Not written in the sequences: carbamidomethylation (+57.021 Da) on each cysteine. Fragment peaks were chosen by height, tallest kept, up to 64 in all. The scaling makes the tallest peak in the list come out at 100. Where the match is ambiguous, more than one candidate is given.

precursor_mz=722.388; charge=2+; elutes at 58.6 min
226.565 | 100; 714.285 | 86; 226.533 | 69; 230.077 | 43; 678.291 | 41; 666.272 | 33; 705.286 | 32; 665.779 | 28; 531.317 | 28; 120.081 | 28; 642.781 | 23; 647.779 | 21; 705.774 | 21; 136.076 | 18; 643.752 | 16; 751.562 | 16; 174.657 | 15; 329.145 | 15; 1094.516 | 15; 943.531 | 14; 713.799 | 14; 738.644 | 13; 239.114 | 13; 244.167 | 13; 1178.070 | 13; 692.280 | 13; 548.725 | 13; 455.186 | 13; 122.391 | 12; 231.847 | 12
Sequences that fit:
1) DNVTAGILEPTVSK (0.90)
Mods: none
Calculated monoisotopic mass: 1442.7617 Da
Cleavages seen: 4 of 13
Protein match: T-complex protein 1 subunit alpha (DAEQUDRAFT_751074, A0A165Q6P1)
Residues: 505-518
Order not shown by the fragments: D1-N2, T4-A5, G6-E9, P10-K14
What each peak is:
226.565 | 100 [unknown]; 714.285 | 86 [unknown]; 226.533 | 69 [unknown]; 230.077 | 43 [b2]; 678.291 | 41 [unknown]; 666.272 | 33 [unknown]; 705.286 | 32 [unknown]; 665.779 | 28 [unknown]; 531.317 | 28 [y5]; 120.081 | 28 [unknown]; 642.781 | 23 [unknown]; 647.779 | 21 [unknown]; 705.774 | 21 [unknown]; 136.076 | 18 [unknown]; 643.752 | 16 [unknown]; 751.562 | 16 [unknown]; 174.657 | 15 [unknown]; 329.145 | 15 [b3]; 1094.516 | 15 [b11-NH3]; 943.531 | 14 [y9]; 713.799 | 14 [unknown]; 738.644 | 13 [unknown]; 239.114 | 13 [unknown]; 244.167 | 13 [unknown]; 1178.070 | 13 [unknown]; 692.280 | 13 [unknown]; 548.725 | 13 [unknown]; 455.186 | 13 [unknown]; 122.391 | 12 [unknown]; 231.847 | 12 [unknown]

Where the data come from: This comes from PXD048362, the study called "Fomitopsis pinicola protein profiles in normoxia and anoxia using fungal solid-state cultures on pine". This sample is of Fomitopsis pinicola origin. Digestion: trypsin. Instrument: Orbitrap Exploris 480.